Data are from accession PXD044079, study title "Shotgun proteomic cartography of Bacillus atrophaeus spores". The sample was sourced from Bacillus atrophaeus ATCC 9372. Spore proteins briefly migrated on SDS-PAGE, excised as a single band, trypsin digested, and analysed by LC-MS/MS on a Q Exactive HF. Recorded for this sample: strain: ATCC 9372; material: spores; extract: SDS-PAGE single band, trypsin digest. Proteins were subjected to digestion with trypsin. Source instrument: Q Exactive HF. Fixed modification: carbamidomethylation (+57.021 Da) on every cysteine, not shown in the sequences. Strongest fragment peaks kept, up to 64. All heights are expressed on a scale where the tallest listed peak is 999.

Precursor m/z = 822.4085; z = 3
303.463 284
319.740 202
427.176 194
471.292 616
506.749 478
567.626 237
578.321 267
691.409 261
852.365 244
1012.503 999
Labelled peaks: 471.29 -> y4, 1012.50 -> y9, 506.75 -> y9 2+, 578.32 -> b5, 691.41 -> b6 +L
Plausible peptides:
#1 VEHVILSQTSTEEPEAEDPQVK - 0.60